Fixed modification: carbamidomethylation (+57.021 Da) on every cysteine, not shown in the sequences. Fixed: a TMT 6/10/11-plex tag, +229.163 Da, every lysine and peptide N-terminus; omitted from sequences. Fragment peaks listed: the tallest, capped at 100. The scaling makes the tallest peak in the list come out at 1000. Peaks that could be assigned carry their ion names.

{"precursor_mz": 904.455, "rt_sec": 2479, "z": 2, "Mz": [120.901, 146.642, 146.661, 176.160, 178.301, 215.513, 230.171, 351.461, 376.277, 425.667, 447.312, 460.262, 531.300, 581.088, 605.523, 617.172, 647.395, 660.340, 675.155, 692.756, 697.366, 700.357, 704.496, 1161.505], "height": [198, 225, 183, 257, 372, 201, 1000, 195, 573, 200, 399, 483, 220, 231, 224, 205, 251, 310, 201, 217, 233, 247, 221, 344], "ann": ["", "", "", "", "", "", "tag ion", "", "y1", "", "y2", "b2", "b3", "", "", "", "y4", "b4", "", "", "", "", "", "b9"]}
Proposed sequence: TEAEGEGEEAEAK, probability 99%
Modified residues: only the fixed ones
Elemental formula: C69[13C]8H124N16[15N]2O31
Calculated monoisotopic mass: 1806.8889 Da
Bond coverage: 6 of 12
Measured neutral mass: 1806.895 Da
Cleavage: one end was not made by the enzyme

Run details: Origin (species): Mus musculus. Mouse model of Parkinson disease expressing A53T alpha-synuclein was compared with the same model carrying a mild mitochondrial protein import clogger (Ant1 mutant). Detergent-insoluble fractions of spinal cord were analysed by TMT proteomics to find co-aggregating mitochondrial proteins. Recorded for this sample: material: spinal cord, Triton X-100 insoluble fraction; extract: 0.5% Triton X-100 insoluble fraction. Digestion of the proteins employed trypsin. Data were collected on Orbitrap Fusion Lumos.